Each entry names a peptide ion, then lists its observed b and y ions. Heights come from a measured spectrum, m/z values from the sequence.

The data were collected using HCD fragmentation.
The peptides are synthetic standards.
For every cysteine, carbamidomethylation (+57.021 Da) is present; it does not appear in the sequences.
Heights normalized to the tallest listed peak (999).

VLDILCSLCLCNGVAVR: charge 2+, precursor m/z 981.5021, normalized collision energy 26
175.12 (422) y(1)
213.16 (66) b(2)
274.19 (101) y(2)
328.19 (570) b(3)
345.22 (400) y(3)
441.27 (426) b(4)
554.35 (329) b(5)
615.36 (101) y(6)
704.83 (80) y(12)^2+
775.39 (493) y(7)
801.42 (113) b(7)
888.47 (329) y(8)
1048.50 (852) y(9)
1161.59 (365) y(10)
1248.62 (560) y(11)
1408.65 (999) y(12)
1521.73 (525) y(13)
1749.84 (112) y(15)

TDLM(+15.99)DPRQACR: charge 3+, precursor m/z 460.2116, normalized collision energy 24
175.12 (12) y(1)
217.08 (84) b(2)
330.17 (24) b(3)
394.20 (999) y(6)^2+
451.72 (27) y(7)^2+
477.20 (17) b(4)
525.23 (96) y(8)^2+
581.78 (304) y(9)^2+
592.23 (164) b(5)
639.29 (119) y(10)^2+

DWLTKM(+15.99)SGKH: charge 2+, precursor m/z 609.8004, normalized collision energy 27
156.08 (999) y(1)
302.11 (215) b(2)
402.71 (22) y(7)^2+
415.20 (56) b(3)
428.23 (24) y(4)
459.25 (139) y(8)^2+
516.25 (72) b(4)
532.27 (18) b(9)^2+
552.29 (176) y(9)^2+
575.26 (36) y(5)
703.36 (45) y(6)
791.38 (23) b(6)
804.40 (134) y(7)
878.41 (21) b(7)
917.49 (65) y(8)
935.43 (18) b(8)
1063.52 (135) b(9)

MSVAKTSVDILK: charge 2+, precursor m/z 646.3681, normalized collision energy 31
147.11 (705) y(1)
219.08 (390) b(2)
260.20 (499) y(2)
318.15 (405) b(3)
373.28 (317) y(3)
389.19 (181) b(4)
452.28 (133) y(8)^2+
460.23 (42) b(9)^2+
487.80 (234) y(9)^2+
488.31 (186) y(4)
517.28 (100) b(5)
537.33 (296) y(10)^2+
573.32 (45) b(11)^2+
580.85 (457) y(11)^2+
587.38 (33) y(5)
618.33 (119) b(6)
674.41 (269) y(6)
705.36 (40) b(7)
775.46 (999) y(7)
804.43 (92) b(8)
903.55 (709) y(8)
919.46 (603) b(9)
974.59 (789) y(9)
1032.54 (318) b(10)
1073.66 (222) y(10)
1145.62 (86) b(11)
1160.69 (137) y(11)

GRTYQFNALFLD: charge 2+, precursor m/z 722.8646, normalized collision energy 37
134.04 (35) y(1)
214.13 (37) b(2)
247.13 (509) y(2)
315.18 (36) b(3)
377.19 (39) b(6)^2+
394.20 (41) y(3)
434.21 (145) b(7)^2+
469.73 (546) b(8)^2+
478.24 (80) b(4)
606.30 (287) b(5)
753.37 (169) b(6)
839.43 (63) y(7)
867.41 (342) b(7)
938.45 (999) b(8)
1051.53 (815) b(9)
1198.60 (329) b(10)

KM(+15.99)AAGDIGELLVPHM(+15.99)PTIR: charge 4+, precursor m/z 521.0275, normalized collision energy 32
175.12 (45) y(1)
276.14 (23) b(2)
288.20 (5) y(2)
295.63 (31) b(6)^2+
347.17 (11) b(3)
352.18 (6) b(7)^2+
380.69 (18) b(8)^2+
385.70 (255) y(6)^2+
398.23 (5) y(10)^3+
418.21 (25) b(4)
434.23 (999) y(7)^2+
445.21 (32) b(9)^2+
475.23 (42) b(5)
483.76 (198) y(8)^2+
486.30 (144) y(4)
501.75 (7) b(10)^2+
540.31 (83) y(9)^2+
590.26 (651) b(6)
596.85 (79) y(10)^2+
633.34 (136) y(5)
661.37 (23) y(11)^2+
689.88 (67) y(12)^2+
703.34 (124) b(7)
724.88 (10) b(14)^2+
746.42 (10) y(13)^2+
760.37 (99) b(8)
770.40 (46) y(6)
867.45 (484) y(7)
889.41 (175) b(9)
966.52 (36) y(8)
1002.49 (34) b(10)

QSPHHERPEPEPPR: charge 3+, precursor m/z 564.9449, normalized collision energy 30
175.12 (48) y(1)
216.10 (104) b(2)
369.22 (373) y(3)
489.26 (61) y(8)^2+
553.78 (293) y(9)^2+
595.32 (230) y(5)
622.31 (749) y(10)^2+
690.84 (194) y(11)^2+
739.37 (999) y(12)^2+
782.88 (57) y(13)^2+
821.42 (59) y(7)

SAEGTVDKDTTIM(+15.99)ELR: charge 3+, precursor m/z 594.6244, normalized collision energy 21
159.08 (641) b(2)
175.12 (174) y(1)
288.12 (223) b(3)
288.20 (87) y(2)
389.71 (84) y(6)^2+
417.25 (103) y(3)
446.19 (154) b(5)
545.26 (107) b(6)
553.25 (128) b(11)^2+
561.79 (101) y(9)^2+
564.28 (600) y(4)
619.31 (268) y(10)^2+
668.84 (289) y(11)^2+
677.37 (233) y(5)
719.37 (253) y(12)^2+
747.88 (999) y(13)^2+
778.41 (231) y(6)
812.40 (986) y(14)^2+

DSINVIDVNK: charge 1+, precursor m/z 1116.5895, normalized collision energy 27
261.16 (146) y(2)
316.15 (61) b(3)
360.22 (297) y(3)
430.19 (343) b(4)
475.25 (804) y(4)
529.26 (999) b(5)
588.34 (587) y(5)
642.35 (360) b(6)
687.40 (183) y(6)
757.37 (495) b(7)
801.45 (263) y(7)
856.44 (463) b(8)
914.53 (68) y(8)
970.48 (81) b(9)
1001.56 (281) y(9)

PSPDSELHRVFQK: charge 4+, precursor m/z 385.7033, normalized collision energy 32
147.11 (367) y(1)
185.09 (722) b(2)
272.16 (97) y(6)^3+
275.17 (82) y(2)
282.14 (29) b(3)
309.86 (65) y(7)^3+
339.21 (95) y(5)^2+
381.88 (25) y(9)^3+
397.17 (166) b(4)
407.74 (808) y(6)^2+
422.24 (118) y(3)
452.57 (907) y(11)^3+
464.28 (551) y(7)^2+
481.58 (70) y(12)^3+
484.20 (112) b(5)
521.31 (71) y(4)
528.80 (105) y(8)^2+
572.32 (457) y(9)^2+
613.25 (65) b(6)
629.83 (999) y(10)^2+
677.41 (196) y(5)
678.36 (95) y(11)^2+
814.47 (181) y(6)
927.55 (53) y(7)